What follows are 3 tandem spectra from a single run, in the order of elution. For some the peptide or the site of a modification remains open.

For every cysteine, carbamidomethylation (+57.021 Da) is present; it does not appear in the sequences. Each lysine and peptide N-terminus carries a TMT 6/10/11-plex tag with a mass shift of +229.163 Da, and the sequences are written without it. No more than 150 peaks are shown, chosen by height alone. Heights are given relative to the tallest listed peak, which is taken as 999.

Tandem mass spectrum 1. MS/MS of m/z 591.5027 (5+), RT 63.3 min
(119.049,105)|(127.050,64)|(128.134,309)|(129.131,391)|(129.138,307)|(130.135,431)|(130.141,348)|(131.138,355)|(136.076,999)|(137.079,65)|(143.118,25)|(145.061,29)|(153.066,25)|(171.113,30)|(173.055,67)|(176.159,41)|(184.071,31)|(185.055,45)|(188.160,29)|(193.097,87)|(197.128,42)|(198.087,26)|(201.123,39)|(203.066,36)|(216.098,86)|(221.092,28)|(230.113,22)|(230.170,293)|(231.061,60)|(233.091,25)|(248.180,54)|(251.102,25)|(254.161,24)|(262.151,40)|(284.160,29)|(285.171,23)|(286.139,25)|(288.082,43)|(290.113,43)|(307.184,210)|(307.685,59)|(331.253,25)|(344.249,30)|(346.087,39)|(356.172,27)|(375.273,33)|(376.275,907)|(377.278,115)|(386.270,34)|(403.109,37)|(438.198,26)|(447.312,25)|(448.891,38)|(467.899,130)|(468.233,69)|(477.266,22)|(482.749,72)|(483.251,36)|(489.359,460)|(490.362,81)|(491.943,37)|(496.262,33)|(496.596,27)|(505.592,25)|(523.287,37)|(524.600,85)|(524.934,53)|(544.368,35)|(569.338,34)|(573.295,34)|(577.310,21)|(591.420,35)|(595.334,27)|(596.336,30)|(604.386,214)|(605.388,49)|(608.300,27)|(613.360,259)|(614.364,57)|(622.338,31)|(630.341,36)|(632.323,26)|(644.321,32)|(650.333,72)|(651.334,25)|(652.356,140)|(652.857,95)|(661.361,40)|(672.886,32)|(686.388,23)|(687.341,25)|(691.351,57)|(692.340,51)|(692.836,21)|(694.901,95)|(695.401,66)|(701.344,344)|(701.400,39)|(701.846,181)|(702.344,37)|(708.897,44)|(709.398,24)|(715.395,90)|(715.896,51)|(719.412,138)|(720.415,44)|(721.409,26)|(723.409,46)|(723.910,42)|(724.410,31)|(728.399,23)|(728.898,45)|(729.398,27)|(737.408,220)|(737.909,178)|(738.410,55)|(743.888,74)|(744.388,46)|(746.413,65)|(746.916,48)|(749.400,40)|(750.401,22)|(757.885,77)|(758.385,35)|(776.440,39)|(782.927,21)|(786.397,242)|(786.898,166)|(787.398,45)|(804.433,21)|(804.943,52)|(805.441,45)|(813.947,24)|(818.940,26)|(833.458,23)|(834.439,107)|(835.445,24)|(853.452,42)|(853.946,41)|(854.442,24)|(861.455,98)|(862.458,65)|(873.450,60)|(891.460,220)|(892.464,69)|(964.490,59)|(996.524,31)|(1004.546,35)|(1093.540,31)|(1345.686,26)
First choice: RGTS[Phospho]PRPPEGGLGYSQLGDDDLK - highly likely or RGT[Phospho]SPRPPEGGLGYSQLGDDDLK - less likely
Too few site-determining ions to place the modification firmly.
Modified residues: phosphorylation on S4
Calculated mass: 2952.4748 Da
Intensity explained: 78%
Labelled peaks (best match):
- reporter, 128.134
- reporter, 129.131
- reporter, 129.138
- reporter, 130.135
- reporter, 130.141
- reporter, 131.138
- immonium Y, 136.076
- immonium Y isotope, 137.079
- internal GL-CO, 143.118
- internal GD-CO, 145.061
- internal GL, 171.113
- internal GD, 173.055
- internal GY-CO, 193.097
- internal SQ-H2O, 198.087
- internal DD-CO, 203.066
- internal SQ, 216.098
- internal GY, 221.092
- tag ion, 230.170
- internal DD, 231.061
- internal YS-H2O, 233.091
- internal YS, 251.102
- internal PR, 254.161
- internal LGD, 286.139
- internal GDD, 288.082
- b4-H3PO4++, 307.184
- b4-H3PO4++ isotope, 307.685
- internal DDD, 346.087
- b4++, 356.172
- y1, 376.275
- y1 isotope, 377.278
- b1, 386.270
- internal GDDD, 403.109
- internal PPEGG, 438.198
- b10+++, 448.891
- b11+++, 467.899
- b11+++ isotope, 468.233
- b6++, 482.749
- b6++ isotope, 483.251
- y2, 489.359
- y2 isotope, 490.362
- b12+++, 505.592
- b13+++, 524.600
- b13+++ isotope, 524.934
- internal PRPPE, 577.310
- b9-H3PO4++, 595.334
- y3, 604.386
- y3 isotope, 605.388
- b4-H3PO4, 613.360
- b4-H3PO4 isotope, 614.364
- b9++, 644.321
- b11-H3PO4++, 652.356
- b11-H3PO4++ isotope, 652.857
- b11-H2O++, 692.340
- b11-H2O++ isotope, 692.836
- b11++, 701.344
- y4-H2O, 701.400
- b11++ isotope, 701.846
- b11++ 2nd isotope, 702.344
- b12-H3PO4++, 708.897
- b12-H3PO4++ isotope, 709.398
- y4, 719.412
- y4 isotope, 720.415
- b13-H3PO4++, 737.408
- b13-H3PO4++ isotope, 737.909
- b13-H3PO4++ 2nd isotope, 738.410
- b12++, 757.885
- b12++ isotope, 758.385
- b13++, 786.397
- b13++ isotope, 786.898
- b13++ 2nd isotope, 787.398
- b14-H3PO4++, 818.940
- y5, 834.439
- y5 isotope, 835.445
- y6-H2O, 873.450
- y6, 891.460
- y6 isotope, 892.464
- b6, 964.490
- y7, 1004.546

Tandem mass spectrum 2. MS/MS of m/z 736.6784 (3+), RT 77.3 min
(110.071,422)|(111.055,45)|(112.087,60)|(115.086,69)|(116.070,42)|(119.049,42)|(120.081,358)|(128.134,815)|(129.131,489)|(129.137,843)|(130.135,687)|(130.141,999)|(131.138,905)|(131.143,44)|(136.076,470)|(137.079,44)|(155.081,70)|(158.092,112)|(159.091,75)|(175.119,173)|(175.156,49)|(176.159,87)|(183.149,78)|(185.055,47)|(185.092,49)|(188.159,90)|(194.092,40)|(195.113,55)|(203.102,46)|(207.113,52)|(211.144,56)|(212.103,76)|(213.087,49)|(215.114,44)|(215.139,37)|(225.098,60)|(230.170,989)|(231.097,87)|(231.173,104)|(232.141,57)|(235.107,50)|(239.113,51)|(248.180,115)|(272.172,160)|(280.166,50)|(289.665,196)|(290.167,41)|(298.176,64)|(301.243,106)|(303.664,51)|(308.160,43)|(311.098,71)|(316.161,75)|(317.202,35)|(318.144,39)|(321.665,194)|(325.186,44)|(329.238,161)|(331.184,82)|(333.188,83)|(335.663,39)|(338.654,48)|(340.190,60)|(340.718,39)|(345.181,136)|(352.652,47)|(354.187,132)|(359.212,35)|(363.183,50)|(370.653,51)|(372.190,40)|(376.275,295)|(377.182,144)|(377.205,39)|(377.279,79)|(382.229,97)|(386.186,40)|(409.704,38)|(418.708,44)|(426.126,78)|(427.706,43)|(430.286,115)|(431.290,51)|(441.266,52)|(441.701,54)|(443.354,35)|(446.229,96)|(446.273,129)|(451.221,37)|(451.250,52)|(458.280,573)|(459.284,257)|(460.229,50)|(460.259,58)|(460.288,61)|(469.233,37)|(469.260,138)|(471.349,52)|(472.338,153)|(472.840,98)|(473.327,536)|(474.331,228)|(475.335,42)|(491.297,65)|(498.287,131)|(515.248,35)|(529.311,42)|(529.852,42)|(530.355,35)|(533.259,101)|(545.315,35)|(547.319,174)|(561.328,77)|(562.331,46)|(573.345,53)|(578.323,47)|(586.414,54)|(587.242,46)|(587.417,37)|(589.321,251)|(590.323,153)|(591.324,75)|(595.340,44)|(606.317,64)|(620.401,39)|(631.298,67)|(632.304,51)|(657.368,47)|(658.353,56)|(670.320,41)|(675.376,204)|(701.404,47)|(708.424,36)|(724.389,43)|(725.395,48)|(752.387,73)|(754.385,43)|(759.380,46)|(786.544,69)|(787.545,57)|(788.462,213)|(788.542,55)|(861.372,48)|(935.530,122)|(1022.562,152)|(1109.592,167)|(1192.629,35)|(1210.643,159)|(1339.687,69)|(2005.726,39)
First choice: M[Oxidation]S[Phospho]SHTETSSFLQTLTGR - about even or M[Oxidation]SS[Phospho]HTETSSFLQTLTGR - less likely or M[Oxidation]SSHT[Phospho]ETSSFLQTLTGR - less likely
Too few site-determining ions to place the modification firmly.
Organism: Homo sapiens
Labelled peaks (best match):
- immonium H, 110.071
- immonium R-NH3, 112.087
- immonium F, 120.081
- reporter, 128.134
- reporter, 129.131
- reporter, 129.137
- reporter, 130.135
- reporter, 130.141
- reporter, 131.138
- reporter, 131.143
- y1-NH3, 158.092
- y1, 175.119
- y2-NH3, 215.114
- tag ion, 230.170
- tag ion isotope, 231.173
- y2, 232.141
- y3-NH3, 316.161
- y3, 333.188
- b4-H3PO4++, 335.663
- b1, 377.205
- b5-H3PO4++, 386.186
- b2-H3PO4, 446.229
- y4, 446.273
- y5-H2O, 529.311
- b3-H3PO4, 533.259
- y5, 547.319
- y6-H2O, 657.368
- y6-NH3, 658.353
- b4-H3PO4, 670.320
- y6, 675.376
- y7, 788.462
- y8, 935.530
- y9, 1022.562
- y10, 1109.592
- y11-H2O, 1192.629
- y11, 1210.643
- y12, 1339.687

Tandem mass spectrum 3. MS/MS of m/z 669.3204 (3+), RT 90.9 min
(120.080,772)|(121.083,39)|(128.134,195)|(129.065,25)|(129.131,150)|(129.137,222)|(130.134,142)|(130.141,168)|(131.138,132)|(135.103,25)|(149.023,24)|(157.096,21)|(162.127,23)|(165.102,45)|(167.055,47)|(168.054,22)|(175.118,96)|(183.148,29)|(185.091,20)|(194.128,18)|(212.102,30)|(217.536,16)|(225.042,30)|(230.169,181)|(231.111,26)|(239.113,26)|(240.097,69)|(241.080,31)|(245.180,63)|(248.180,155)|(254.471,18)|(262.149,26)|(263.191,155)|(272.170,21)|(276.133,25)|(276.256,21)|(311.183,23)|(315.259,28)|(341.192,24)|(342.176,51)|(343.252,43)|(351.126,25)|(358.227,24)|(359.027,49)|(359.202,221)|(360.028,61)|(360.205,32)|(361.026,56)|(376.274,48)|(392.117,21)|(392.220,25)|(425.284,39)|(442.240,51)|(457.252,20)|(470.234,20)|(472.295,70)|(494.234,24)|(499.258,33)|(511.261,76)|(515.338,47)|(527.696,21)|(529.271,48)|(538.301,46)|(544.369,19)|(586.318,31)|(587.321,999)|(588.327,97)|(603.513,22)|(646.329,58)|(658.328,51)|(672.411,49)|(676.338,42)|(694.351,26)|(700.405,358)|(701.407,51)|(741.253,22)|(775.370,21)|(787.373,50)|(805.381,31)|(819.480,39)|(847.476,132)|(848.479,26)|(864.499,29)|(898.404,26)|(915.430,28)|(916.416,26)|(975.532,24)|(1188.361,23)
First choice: LEDIFQQEFST[Phospho]PSR - highly likely or LEDIFQQEFS[Phospho]TPSR - less likely
Too few site-determining ions to place the modification firmly.
Modified residues: phosphorylation on T11
Calculated mass: 2004.9397 Da
Intensity explained: 70%
Organism: Homo sapiens
Labelled peaks (best match):
- immonium F, 120.080
- immonium F isotope, 121.083
- reporter, 128.134
- reporter, 129.131
- reporter, 129.137
- reporter, 130.134
- reporter, 130.141
- reporter, 131.138
- internal PS-CO, 157.096
- y1, 175.118
- internal PS, 185.091
- tag ion, 230.169
- y2, 262.149
- internal FQ, 276.133
- a1, 315.259
- y3-H2O, 341.192
- y3-NH3, 342.176
- b1, 343.252
- y3, 359.202
- y3 isotope, 360.205
- y4-H3PO4, 442.240
- b2, 472.295
- y5-H3PO4, 529.271
- b3, 587.321
- b3 isotope, 588.327
- a4, 672.411
- y6-H3PO4, 676.338
- b4, 700.405
- b4 isotope, 701.407
- y7-H3PO4, 805.381
- a5, 819.480
- b5, 847.476
- b5 isotope, 848.479
- b6, 975.532

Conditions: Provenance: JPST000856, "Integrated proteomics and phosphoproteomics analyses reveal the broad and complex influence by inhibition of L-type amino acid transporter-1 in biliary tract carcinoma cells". Species sampled: Homo sapiens. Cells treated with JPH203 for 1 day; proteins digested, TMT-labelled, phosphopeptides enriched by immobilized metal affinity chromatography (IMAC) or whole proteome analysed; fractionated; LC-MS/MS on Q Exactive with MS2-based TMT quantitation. enzyme=trypsin. Measured on Q Exactive.